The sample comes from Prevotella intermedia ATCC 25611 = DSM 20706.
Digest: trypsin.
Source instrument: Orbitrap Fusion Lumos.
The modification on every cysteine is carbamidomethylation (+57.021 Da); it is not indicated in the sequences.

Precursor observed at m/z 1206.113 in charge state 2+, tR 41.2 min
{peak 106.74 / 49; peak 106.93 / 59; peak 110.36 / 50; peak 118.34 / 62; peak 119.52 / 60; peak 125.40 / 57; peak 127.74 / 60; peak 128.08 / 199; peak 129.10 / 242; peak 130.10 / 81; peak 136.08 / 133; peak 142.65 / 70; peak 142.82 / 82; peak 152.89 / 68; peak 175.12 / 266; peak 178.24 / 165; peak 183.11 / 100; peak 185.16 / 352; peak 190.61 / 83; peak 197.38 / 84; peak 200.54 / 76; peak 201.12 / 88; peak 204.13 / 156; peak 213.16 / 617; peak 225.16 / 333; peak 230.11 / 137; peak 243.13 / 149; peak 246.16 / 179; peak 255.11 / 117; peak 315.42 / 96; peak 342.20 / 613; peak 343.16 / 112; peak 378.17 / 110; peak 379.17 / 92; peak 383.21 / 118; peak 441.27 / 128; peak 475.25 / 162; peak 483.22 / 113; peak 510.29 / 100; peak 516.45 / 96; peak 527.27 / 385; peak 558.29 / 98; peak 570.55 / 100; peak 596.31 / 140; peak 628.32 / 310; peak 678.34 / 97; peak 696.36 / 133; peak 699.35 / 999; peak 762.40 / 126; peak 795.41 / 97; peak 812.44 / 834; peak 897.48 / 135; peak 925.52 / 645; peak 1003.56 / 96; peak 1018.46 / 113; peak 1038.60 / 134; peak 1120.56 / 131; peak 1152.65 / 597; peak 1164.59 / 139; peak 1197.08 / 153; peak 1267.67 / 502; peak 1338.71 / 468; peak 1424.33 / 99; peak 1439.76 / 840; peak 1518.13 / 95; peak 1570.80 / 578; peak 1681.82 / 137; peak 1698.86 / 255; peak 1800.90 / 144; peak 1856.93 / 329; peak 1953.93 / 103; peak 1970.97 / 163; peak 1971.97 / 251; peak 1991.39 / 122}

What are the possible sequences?
VIEVNGTQMTADNIIIATGSHAR
Estimated probability: 0.90
Next best: n/a

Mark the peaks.
y7 699.35; y14 1439.76; y8 812.44; y9 925.52; b2 213.16; b3 342.20; y11 1152.65; y15 1570.80; y12 1267.67; y13 1338.71; y5 527.27; a2 185.16; y18 1856.93; y6 628.32; y1 175.12; y16 1698.86; y19 isotope 1971.97; y2 246.16; y19 1970.97; internal IE 243.13; y16-NH3 1681.82; internal TQ 230.11; y10 1038.60; b7-NH3 696.36; b4 441.27; y3 383.21; internal EVN 343.16; y19-NH3 1953.93; y8-NH3 795.41

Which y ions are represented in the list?
y1, y2, y3, y5, y6, y7, y8, y9, y10, y11, y12, y13, y14, y15, y16, y18 and y19.

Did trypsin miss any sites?
None.

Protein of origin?
Dihydrolipoyl dehydrogenase (PIOMA14_I_0608, A0A0S3UHW5), residues 115 to 137 (other genes whose proteins hold it: 1).